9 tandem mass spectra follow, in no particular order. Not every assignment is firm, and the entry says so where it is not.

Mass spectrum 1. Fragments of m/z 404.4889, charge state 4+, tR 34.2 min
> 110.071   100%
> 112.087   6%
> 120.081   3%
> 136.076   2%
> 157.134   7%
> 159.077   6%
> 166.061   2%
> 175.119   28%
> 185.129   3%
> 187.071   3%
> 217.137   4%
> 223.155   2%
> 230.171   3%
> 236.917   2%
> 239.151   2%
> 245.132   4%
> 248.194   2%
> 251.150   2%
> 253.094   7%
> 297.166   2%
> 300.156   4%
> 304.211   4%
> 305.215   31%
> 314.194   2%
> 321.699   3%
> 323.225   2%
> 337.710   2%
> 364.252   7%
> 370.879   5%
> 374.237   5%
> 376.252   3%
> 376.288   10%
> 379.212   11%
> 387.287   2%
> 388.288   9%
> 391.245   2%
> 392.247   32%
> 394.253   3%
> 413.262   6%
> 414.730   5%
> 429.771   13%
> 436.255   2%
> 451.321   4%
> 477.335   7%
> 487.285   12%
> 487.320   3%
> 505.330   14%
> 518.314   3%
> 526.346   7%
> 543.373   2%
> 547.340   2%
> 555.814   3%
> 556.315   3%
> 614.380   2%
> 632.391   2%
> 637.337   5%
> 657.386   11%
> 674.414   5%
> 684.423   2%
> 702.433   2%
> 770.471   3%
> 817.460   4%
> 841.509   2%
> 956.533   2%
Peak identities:
ion	m/z
H immonium	110.071
b1	392.247
tag ion	305.215
y1	175.119
b2	505.330
y7++	429.771
y8++	487.285
y5-NH3	657.386
b4++	379.212
internal HD	253.094
y4-NH3	526.346
a1	364.252
internal AI-CO	157.134
a2	477.335
y3-NH3	413.262
internal DA-CO	159.077
R-NH3 immonium	112.087
y9+++	370.879
y5	674.414
b5++	414.730
internal DAI	300.156
internal IM-CO	217.137
internal IM	245.132
y9++ 13C	556.315
y6++	394.253
y9++	555.814
internal AI	185.129
b2-H2O	487.320
internal DA	187.071
b3++	321.699
y6-NH3	770.471
y5++	337.710
y2-NH3	314.194
internal LH	251.150
y7-NH3	841.509
y4	543.373
internal LH-CO	223.155
y8-NH3	956.533
Best hit: (tmtpro)-SLHDAIMIVRR
Reliability: 99%
Calculated monoisotopic mass: 1613.9360 Da | Protein: T-complex protein 1 subunit eta (CCT7, Q99832) | Location: 388-398 | Residues the ladder does not order: I8-R10

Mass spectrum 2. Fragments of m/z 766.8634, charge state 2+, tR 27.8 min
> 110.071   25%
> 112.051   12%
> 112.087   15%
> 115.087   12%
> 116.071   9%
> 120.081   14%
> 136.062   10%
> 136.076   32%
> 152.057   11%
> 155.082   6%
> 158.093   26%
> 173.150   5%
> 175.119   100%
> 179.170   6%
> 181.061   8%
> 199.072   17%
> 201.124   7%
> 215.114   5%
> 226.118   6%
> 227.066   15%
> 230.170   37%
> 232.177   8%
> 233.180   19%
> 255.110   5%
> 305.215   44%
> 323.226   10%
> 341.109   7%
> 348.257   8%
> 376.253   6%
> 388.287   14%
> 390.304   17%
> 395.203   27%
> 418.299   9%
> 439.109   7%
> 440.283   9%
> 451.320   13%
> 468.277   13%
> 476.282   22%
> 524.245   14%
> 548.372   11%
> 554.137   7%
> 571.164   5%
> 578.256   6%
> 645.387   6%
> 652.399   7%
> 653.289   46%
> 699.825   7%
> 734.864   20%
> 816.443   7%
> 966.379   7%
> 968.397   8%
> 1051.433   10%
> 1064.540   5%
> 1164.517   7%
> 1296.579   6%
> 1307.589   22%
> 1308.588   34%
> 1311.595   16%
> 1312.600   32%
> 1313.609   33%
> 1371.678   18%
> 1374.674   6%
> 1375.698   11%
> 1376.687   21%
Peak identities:
ion	m/z
y1	175.119
y5	653.289
tag ion	305.215
Y immonium	136.076
y3	395.203
y1-NH3	158.093
prec-CH4SO++	734.864
a1	390.304
R-NH3 immonium	112.087
y4	524.245
y9-CH4SO	1051.433
b1	418.299
y8	968.397
b5-CH4SO	816.443
Best hit: (tmtpro)-LM(ox)AEDEEGYR
Reliability: 99%
Calculated monoisotopic mass: 1531.7149 Da | Residues the ladder does not order: A3-D5, G8-Y9

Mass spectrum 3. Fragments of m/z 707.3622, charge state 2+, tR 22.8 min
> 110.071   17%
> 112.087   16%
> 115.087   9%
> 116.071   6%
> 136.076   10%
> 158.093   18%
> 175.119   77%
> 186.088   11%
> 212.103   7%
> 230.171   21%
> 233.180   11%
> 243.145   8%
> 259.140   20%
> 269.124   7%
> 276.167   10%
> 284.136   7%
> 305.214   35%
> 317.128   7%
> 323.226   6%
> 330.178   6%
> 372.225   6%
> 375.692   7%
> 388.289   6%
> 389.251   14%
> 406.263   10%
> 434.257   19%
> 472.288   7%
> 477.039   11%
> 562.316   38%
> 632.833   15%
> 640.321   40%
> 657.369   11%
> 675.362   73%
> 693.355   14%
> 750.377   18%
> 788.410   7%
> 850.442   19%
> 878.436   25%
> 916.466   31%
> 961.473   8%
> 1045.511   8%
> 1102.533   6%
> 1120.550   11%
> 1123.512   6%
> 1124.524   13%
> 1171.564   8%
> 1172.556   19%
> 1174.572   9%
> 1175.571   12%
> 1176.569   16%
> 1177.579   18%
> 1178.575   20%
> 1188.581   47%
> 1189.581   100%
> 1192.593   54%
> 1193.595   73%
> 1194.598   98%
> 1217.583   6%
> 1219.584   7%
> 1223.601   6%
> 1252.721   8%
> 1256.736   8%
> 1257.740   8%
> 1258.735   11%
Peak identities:
ion	m/z
y1	175.119
prec-CH4SO++	675.362
b2	562.316
tag ion	305.214
y8-CH4SO	916.466
b5	878.436
y2-NH3	259.140
b1	434.257
a5	850.442
y1-NH3	158.093
b4	750.377
R-NH3 immonium	112.087
y3	389.251
b3	693.355
y6-CH4SO	657.369
b7-H2O	1120.550
a1	406.263
y2	276.167
b6-CH4SO	961.473
y4-CH4SO	472.288
internal QMG	317.128
y7-CH4SO	788.410
y3-NH3	372.225
Best hit: (tmtpro)-EQMGQM(ox)LTR
Reliability: 99%
Calculated monoisotopic mass: 1412.7077 Da | Protein: Transcriptional regulator QRICH1 (QRICH1, Q2TAL8) | Location: 748-756 | Residues the ladder does not order: none

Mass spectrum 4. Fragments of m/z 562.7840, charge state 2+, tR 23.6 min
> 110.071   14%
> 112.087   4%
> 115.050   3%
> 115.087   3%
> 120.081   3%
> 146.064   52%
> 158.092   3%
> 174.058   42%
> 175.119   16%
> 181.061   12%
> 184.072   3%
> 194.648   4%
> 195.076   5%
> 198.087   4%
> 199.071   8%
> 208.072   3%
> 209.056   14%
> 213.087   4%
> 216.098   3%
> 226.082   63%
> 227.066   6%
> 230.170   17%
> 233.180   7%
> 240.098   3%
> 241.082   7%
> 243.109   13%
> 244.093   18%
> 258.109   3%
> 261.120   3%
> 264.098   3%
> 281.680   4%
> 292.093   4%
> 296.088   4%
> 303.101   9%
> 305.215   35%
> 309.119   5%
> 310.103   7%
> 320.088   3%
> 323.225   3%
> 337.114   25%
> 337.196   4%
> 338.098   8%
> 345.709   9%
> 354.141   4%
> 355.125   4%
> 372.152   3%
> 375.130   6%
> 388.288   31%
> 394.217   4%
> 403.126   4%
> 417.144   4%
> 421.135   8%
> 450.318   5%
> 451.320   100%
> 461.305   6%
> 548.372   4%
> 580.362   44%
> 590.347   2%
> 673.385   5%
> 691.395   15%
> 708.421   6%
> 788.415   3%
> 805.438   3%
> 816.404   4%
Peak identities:
ion	m/z
y1	451.320
a1	146.064
y2	580.362
b1	174.058
tag ion	305.215
internal ADG	244.093
y3-NH3	691.395
y3	708.421
b4	417.144
internal ADGQ	372.152
Best hit: (ac)-MADGQEK(tmtpro)
Reliability: 65%
Competing matches: (ac)-MADQGEK(tmtpro) (10%)

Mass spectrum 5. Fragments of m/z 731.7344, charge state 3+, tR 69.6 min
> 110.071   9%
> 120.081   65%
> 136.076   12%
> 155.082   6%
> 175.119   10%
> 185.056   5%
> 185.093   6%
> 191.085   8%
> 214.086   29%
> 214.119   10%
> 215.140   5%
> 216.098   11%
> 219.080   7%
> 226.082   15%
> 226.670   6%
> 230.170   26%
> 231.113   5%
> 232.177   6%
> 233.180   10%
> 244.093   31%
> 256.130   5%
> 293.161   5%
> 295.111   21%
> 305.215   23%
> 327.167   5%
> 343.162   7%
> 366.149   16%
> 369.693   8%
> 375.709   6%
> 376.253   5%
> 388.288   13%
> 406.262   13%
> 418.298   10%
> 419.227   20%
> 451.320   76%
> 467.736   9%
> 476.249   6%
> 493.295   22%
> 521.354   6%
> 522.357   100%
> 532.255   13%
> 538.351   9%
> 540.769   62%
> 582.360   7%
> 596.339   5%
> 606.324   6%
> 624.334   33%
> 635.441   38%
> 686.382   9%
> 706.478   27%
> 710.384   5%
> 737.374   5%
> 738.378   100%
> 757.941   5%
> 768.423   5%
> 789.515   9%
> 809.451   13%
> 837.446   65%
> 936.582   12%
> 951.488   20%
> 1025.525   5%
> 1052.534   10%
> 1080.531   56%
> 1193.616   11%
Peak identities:
ion	m/z
y2	522.357
b4	738.378
y1	451.320
b5	837.446
F immonium	120.081
b7	1080.531
y3	635.441
b3	624.334
internal NE	244.093
y4	706.478
tag ion	305.215
b2	493.295
internal FM(ox)	295.111
b6	951.488
internal FM(ox)A	366.149
internal NE-H2O	226.082
a5	809.451
b1	406.262
y6-CH4SO	936.582
b8	1193.616
internal NE-CO	216.098
a7	1052.534
internal NV	214.119
y5-CH4SO	789.515
internal SM-CO	191.085
internal SM	219.080
internal VNE	343.162
b3-H2O	606.324
a3	596.339
a4	710.384
Best hit: (tmtpro)-TSMNVNEIFM(ox)AIAK(tmtpro)
Reliability: 99%
Calculated monoisotopic mass: 2192.1830 Da | Protein: Ras-related protein Rab-5A (RAB5A, P20339) | Location: 166-179 | Residues the ladder does not order: F9-M10

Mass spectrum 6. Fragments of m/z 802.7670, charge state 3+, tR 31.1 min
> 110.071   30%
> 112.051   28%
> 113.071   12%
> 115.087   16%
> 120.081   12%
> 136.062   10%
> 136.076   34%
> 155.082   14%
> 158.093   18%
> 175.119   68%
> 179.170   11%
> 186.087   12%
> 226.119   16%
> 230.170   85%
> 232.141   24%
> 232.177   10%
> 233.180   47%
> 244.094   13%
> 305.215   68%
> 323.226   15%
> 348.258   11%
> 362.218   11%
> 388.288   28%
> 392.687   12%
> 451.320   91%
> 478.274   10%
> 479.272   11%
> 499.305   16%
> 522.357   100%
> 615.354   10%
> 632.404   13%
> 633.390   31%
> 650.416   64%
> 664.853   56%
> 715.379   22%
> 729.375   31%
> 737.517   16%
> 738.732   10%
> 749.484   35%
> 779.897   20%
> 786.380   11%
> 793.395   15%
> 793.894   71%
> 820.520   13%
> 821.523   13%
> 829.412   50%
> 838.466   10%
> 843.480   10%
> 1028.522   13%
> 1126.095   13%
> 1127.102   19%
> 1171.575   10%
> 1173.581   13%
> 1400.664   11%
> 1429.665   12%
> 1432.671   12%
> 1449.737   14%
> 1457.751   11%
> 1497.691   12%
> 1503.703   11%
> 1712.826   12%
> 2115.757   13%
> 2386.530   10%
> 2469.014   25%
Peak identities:
ion	m/z
y2	522.357
y1	451.320
b8++	793.894
tag ion	305.215
y3	650.416
b6++	664.853
b9++	829.412
y4	749.484
y3-NH3	633.390
b7++	729.375
b1	737.517
b3++	499.305
y3-H2O	632.404
y5	820.520
b7	1457.751
Best hit: (tmtpro)-K(tmtpro)MEESDEEAVQAK(tmtpro)
Reliability: 99%
Calculated monoisotopic mass: 2405.2930 Da | Protein: Lysine-specific demethylase 2A (KDM2A, Q9Y2K7) | Location: 688-700 | Residues the ladder does not order: M2-E3, E4-D6

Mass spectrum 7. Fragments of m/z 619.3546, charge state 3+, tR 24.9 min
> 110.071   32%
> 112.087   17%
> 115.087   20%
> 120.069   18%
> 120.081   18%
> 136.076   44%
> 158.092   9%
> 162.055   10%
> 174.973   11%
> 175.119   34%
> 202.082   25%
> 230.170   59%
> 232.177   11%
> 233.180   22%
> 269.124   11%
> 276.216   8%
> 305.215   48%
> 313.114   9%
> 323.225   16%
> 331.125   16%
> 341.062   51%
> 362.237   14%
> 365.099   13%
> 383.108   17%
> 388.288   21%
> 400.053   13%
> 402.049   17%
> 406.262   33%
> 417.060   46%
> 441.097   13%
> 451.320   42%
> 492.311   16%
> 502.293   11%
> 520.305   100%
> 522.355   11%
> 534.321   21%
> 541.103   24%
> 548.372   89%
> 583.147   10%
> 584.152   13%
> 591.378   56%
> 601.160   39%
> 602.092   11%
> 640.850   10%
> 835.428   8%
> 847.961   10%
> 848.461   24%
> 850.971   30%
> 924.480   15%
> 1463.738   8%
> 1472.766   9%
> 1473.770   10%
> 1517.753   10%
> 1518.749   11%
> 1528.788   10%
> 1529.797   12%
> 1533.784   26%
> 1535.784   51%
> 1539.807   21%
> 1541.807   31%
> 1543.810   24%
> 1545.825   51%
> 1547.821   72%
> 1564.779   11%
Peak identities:
ion	m/z
y2	548.372
tag ion	305.215
y1	451.320
b1	406.262
b2	534.321
R-NH3 immonium	112.087
b6	924.480
b5-H2O	835.428
Best hit: (tmtpro)-TQMTSAVREPK(tmtpro)
Reliability: 90%
Calculated monoisotopic mass: 1855.0483 Da | Protein: DNA-dependent protein kinase catalytic subunit (PRKDC, P78527) | Location: 206-216 | Residues the ladder does not order: M3-A6, V7-E9

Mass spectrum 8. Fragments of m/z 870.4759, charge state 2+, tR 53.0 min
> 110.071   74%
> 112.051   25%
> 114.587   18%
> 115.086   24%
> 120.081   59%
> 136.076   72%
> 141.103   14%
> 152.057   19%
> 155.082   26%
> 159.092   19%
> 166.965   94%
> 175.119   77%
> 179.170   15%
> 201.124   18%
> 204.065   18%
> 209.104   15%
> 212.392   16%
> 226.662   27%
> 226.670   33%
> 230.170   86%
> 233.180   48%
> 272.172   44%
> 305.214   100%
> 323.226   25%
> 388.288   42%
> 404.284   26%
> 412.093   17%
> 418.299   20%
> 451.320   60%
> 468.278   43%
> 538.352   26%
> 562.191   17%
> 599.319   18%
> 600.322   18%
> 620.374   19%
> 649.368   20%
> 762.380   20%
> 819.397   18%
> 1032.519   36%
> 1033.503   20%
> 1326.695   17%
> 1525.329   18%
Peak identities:
ion	m/z
tag ion	305.214
Y immonium	136.076
y1	451.320
b1	468.278
b6	1032.519
b3	762.380
W immonium	159.092
y2-NH3	620.374
b4	819.397
b2	599.319
Best hit: (tmtpro)-YMYGVNAWK(tmtpro)
Reliability: 99%
Calculated monoisotopic mass: 1738.9362 Da | Protein: Zinc finger MYM-type protein 4 (ZMYM4, Q5VZL5) | Location: 1207-1215 | Residues the ladder does not order: V5-N6, A7-W8

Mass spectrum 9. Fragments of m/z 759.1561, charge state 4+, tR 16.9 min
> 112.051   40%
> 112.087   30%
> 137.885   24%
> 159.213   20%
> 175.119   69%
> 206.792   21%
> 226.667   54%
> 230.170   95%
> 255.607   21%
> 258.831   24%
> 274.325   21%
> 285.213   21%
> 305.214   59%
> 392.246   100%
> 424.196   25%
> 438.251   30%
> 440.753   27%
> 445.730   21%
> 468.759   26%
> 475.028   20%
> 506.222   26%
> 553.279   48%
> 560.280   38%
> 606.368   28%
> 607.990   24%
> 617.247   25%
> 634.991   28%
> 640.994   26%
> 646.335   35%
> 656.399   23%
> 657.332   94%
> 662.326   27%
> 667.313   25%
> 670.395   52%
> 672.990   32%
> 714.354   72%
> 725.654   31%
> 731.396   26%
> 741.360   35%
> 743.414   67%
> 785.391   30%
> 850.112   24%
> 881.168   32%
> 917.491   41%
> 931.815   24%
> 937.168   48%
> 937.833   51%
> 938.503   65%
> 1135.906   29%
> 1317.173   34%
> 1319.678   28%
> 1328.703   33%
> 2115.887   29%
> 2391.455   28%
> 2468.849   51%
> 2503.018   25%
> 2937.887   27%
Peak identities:
ion	m/z
y7	657.332
y8	714.354
y1	175.119
tag ion	305.214
b7++	670.395
y6	560.280
y9	785.391
R-NH3 immonium	112.087
b6++	606.368
Best hit: (tmtpro)-K(tmtpro)TTQSGQM(ox)SGEGK(tmtpro)AGPPGGSSR
Reliability: 90%
Calculated monoisotopic mass: 3032.6131 Da | Protein: Cleavage and polyadenylation specificity factor subunit 6 (CPSF6, Q16630) | Location: 173-194 | Residues the ladder does not order: K1-G6, M8-K13, P17-S21

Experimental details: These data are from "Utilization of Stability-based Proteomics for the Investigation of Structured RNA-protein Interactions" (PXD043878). Source organism: Homo sapiens. Digested with trypsin. The mass spectrometer used was Orbitrap Exploris 480, with HCD as the fragmentation method.